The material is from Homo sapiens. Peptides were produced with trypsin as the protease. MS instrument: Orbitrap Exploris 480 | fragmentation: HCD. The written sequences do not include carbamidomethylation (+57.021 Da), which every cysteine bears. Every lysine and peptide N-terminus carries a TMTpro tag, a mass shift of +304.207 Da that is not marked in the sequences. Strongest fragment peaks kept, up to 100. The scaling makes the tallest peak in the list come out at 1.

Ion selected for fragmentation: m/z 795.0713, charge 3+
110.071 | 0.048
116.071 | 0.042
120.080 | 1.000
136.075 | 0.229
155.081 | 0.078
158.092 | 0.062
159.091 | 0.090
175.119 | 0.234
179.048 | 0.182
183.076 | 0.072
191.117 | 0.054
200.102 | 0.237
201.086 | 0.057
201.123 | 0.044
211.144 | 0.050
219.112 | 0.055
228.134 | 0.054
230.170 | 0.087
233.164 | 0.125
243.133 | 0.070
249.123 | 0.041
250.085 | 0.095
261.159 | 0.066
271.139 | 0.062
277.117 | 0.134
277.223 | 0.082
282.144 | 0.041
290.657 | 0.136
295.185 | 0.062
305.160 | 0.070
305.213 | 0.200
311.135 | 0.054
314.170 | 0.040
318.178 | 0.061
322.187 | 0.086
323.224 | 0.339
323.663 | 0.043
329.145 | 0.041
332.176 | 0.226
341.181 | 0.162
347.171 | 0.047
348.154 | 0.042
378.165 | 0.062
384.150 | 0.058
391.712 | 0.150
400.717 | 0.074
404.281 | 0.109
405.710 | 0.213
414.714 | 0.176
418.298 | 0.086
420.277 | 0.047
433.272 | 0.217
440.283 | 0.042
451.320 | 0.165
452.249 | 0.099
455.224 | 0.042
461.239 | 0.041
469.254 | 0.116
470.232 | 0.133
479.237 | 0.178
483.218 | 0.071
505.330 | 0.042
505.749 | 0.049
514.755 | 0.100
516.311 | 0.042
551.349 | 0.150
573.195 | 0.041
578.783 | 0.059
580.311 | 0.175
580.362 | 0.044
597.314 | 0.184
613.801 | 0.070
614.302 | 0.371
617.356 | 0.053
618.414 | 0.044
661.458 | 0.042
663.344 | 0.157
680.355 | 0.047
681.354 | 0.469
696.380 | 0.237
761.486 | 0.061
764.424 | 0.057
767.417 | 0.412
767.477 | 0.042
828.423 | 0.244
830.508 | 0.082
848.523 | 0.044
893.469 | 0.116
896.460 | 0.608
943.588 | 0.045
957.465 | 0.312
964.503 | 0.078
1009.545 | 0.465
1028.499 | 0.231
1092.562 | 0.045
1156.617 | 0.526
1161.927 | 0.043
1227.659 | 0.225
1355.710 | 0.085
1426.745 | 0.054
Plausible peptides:
- QM[Oxidation]TFEAQAFLEAVQFFR (confidence 99%)
Molecular formula: C104[13C]7H164N24[15N]2O30S; From protein: Protein Niban 1 (NIBAN1, Q9BZQ8); Protein positions: 205-221; Neutral mass: 2382.192 Da; Residues whose order the peaks leave open: none
Assignments:
  175.119 y1
  322.187 y2
  469.254 y3
  597.314 y4
  696.380 y5
  767.417 y6
  896.460 y7
  1009.545 y8
  1156.617 y9
  1227.659 y10
  1355.710 y11
  1426.745 y12
  433.272 b1
  580.311 b2
  681.354 b3
  828.423 b4
  957.465 b5
  1028.499 b6
  158.092 y1-NH3
  305.160 y2-NH3
  516.311 b2-CH4SO
  617.356 b3-CH4SO
  663.344 b3-H2O
  764.424 b4-CH4SO
  893.469 b5-CH4SO
  964.503 b6-CH4SO
  1092.562 b7-CH4SO
  183.076 int. EA-H2O
  191.117 int. AF-CO
  200.102 int. AQ
  201.086 int. EA
  219.112 int. AF
  228.134 int. VQ
  233.164 int. FL-CO
  243.133 int. LE
  249.123 int. TF
  261.159 int. FL
  271.139 int. AQA
  277.117 int. FE
  311.135 int. EAQ-H2O
  314.170 int. LEA
  329.145 int. EAQ
  347.171 int. QAF
  348.154 int. FEA
  378.165 int. TFE
  461.239 int. AFLE
  120.080 imm(F)
  305.213 intact tag